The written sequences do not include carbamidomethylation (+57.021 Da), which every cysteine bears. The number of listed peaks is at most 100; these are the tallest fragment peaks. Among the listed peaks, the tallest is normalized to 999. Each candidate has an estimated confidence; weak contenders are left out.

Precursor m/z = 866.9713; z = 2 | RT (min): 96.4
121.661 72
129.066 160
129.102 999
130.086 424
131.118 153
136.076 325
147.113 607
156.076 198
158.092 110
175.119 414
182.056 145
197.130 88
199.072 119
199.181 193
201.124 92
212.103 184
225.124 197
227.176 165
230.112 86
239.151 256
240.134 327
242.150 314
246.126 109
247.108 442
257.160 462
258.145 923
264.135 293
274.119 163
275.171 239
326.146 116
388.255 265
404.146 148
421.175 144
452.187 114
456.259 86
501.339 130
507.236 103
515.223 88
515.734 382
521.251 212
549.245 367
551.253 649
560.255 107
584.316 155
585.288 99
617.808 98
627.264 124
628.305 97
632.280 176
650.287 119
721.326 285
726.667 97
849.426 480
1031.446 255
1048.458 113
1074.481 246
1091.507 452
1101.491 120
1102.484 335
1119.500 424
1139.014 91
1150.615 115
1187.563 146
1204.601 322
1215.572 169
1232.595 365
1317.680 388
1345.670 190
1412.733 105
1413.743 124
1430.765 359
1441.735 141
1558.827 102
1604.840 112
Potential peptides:
  QYEIDRENAILLQK - very high, 99%
Elemental formula: C76H125N21O25
Monoisotopic mass: 1731.9155 Da
Precursor error: +7.2 ppm
Bond coverage: 8 of 13
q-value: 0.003
Precursor neutral mass: 1731.928 Da
Order taken from the database: Y2-E3, I4-N8
Assigned peaks: y1 (147.113) | y2 (275.171) | y3 (388.255) | y4 (501.339) | y13 (1604.840) | b3 (421.175) | b8 (1048.458) | b9 (1119.500) | b9^2 (560.255) | b10 (1232.595) | b11 (1345.670) | y1-H2O (129.102) | y1-NH3 (130.086) | y2-H2O (257.160) | y2-NH3 (258.145) | y8-NH3^2 (456.259) | b2-H2O (274.119) | b3-NH3 (404.146) | b8-NH3 (1031.446) | b8-H2O^2 (515.734) | b9-H2O (1101.491) | b9-NH3 (1102.484) | b9-H2O^2 (551.253) | b10-NH3 (1215.572) | b12-NH3 (1441.735) | a2 (264.135) | a9 (1091.507) | a10 (1204.601) | a11 (1317.680) | int IL-CO (199.181) | int IL (227.176) | int LQ (242.150) | int DREN (515.223) | imm Y (136.076)

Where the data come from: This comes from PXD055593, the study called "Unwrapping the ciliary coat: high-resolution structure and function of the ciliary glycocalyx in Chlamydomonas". Origin (species): Chlamydomonas reinhardtii. Sample details: strain: M32; genotype: wild type; material: isolated cilia. Enzyme used for proteolysis: trypsin. Mass spectrometer Q Exactive HF, fragmentation HCD.